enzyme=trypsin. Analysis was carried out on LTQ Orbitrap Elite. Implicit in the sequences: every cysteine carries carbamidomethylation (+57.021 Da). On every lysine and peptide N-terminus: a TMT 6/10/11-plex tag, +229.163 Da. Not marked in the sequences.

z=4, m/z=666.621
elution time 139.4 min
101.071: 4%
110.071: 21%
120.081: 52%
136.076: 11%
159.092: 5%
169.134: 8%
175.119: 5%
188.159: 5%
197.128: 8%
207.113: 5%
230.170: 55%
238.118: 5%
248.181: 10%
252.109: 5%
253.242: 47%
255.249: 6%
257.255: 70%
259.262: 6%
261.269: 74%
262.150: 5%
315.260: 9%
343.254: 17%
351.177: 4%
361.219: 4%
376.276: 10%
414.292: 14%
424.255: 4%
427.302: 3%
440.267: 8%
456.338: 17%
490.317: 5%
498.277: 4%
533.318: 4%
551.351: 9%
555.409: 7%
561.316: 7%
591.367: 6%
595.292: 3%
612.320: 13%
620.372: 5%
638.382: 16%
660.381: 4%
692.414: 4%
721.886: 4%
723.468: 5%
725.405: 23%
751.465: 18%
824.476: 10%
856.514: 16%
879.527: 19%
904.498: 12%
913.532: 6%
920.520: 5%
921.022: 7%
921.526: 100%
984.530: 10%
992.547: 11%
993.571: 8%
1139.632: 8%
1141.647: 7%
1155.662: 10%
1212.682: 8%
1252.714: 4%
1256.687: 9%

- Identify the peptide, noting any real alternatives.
    ALHSIQLYGPTNFAPVINHVSR 0.98

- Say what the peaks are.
  101.071 imm(Q), 110.071 imm(H), 120.081 imm(F), 136.076 imm(Y), 169.134 internal-PV-CO, 175.119 y1, 197.128 internal-PV, 230.170 whole tag, 252.109 internal-NH, 262.150 y2, 351.177 internal-NHV, 361.219 y3, 414.292 b2, 424.255 internal-PVIN, 440.267 b6++, 498.277 y4, 551.351 b3, 561.316 y10-H2O++, 595.292 y5-NH3, 612.320 y5, 620.372 b4-H2O, 638.382 b4, 660.381 internal-PVINHV, 723.468 a5, 725.405 y6, 751.465 b5, 824.476 y7, 879.527 b6, 904.498 y8-NH3, 921.526 y8, 1139.632 y10, 1155.662 b8, 1212.682 b9

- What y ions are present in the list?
  y1, y2, y3, y4, y5, y6, y7, y8 and y10.

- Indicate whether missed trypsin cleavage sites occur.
  Zero.